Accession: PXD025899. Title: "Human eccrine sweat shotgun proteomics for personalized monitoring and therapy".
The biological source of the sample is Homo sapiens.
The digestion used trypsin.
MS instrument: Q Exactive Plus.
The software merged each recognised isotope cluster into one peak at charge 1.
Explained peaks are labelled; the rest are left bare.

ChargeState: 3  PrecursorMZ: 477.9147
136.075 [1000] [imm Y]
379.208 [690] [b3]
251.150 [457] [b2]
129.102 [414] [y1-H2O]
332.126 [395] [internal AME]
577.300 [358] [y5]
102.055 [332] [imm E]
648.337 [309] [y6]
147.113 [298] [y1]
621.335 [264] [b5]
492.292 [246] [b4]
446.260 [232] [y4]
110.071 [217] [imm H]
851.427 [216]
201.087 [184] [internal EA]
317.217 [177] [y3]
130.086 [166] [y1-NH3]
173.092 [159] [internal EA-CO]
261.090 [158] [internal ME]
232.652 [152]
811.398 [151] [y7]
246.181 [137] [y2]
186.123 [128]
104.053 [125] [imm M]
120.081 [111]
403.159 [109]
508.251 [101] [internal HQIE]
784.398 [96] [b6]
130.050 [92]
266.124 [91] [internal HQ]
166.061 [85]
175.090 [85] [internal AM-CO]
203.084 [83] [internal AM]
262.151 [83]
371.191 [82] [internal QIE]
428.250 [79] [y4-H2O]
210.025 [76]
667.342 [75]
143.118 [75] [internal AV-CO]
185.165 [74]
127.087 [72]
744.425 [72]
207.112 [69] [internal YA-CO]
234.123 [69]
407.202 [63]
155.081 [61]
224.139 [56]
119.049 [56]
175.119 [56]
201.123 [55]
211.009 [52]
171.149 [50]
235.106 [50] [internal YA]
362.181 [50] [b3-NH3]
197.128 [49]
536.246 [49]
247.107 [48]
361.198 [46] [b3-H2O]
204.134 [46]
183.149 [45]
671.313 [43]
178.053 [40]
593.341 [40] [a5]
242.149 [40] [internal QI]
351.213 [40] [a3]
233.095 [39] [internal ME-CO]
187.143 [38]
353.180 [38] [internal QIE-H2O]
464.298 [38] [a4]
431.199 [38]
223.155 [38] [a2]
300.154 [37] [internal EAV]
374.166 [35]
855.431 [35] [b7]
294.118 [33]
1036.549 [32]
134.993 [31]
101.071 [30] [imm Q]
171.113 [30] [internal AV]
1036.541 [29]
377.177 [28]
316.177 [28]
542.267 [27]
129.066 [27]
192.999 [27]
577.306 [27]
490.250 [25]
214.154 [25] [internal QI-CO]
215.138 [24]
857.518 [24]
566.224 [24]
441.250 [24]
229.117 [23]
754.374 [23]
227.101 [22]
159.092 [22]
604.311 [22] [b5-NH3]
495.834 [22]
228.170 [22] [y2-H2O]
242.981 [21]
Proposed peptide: IHQIEYAMEAVK
Estimated probability: 0.99
Modified residues: none
Elemental formula: C64H102N16O19S
Explained intensity: 73%
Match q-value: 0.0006
Protein's organism: Homo sapiens
Stretches of unproven order: I1-H2